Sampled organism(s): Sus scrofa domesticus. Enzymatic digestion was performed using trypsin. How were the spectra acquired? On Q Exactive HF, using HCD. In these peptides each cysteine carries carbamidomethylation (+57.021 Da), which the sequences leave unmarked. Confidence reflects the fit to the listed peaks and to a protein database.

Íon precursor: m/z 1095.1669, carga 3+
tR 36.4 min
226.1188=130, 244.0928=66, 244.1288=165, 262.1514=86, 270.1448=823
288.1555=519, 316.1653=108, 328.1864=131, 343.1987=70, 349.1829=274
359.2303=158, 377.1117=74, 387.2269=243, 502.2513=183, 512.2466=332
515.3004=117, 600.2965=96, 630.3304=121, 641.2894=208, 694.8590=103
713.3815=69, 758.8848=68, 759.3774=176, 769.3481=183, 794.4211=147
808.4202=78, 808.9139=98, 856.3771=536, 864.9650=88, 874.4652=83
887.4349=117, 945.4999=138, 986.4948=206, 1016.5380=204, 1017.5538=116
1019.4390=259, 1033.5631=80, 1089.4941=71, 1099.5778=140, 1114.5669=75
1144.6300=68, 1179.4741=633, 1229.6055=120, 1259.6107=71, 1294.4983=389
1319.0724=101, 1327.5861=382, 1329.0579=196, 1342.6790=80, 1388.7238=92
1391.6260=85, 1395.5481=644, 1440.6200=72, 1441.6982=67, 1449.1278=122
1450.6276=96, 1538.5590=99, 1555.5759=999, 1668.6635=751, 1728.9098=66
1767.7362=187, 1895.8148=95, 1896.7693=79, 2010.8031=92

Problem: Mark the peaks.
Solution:
mz,ion
262.1514,y2 +SR
349.1829,y3 +S
512.2466,y4 +Y
641.2894,y5 +E
769.3481,y6 +Q
856.3771,y7 +S
1019.4390,y8 +Y
1179.4741,y9 +C
1294.4983,y10 +D
1395.5481,y11 +T
1555.5759,y12 +C
1668.6635,y13 +L
1767.7362,y14 +V
1895.8148,y15 +Q
2010.8031,y16 +D
1327.5861,y22^2
1391.6260,y23^2 +K
1449.1278,y24^2 +D
288.1555,b3 +SSL
387.2269,b4 +V
502.2513,b5 +D
874.4652,b8 +KPF
945.4999,b9 +A
1016.5380,b10 +A
1144.6300,b11 +K
1388.7238,b13 +ED
694.8590,b13^2
758.8848,b14^2 +Q
808.4202,b15^2 +V
1728.9098,b16 +L
864.9650,b16^2
1538.5590,y12-17
1319.0724,y22-17^2
1440.6200,y24-17^2
270.1448,b3-18
986.4948,b18-18^2
359.2303,a4
1089.4941,prec-17^3
244.0928,internal-DQ
244.1288,internal-DK
316.1653,internal-PFA
328.1864,internal-LVD
343.1987,internal-VDK
377.1117,internal-CTD
515.3004,internal-PFAAK

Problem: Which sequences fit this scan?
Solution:
  SSLVDKPFAAKEDQVLCTDCYSQEYSSR (confidence 99%)

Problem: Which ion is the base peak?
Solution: The signal at m/z 1555.5759 is annotated y12: the last 12 residues (CTDCYSQEYSSR), charge 1+.

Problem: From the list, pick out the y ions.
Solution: y2, y3, y4, y5, y6, y7, y8, y9, y10, y11, y12, y13, y14, y15, y16, y22, y23 and y24.

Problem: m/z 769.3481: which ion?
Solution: The peak at m/z 769.3481 is y6: the last 6 residues (QEYSSR), charge 1+.

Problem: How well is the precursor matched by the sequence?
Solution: The expected m/z is 1095.1676, making the error -0.6 ppm.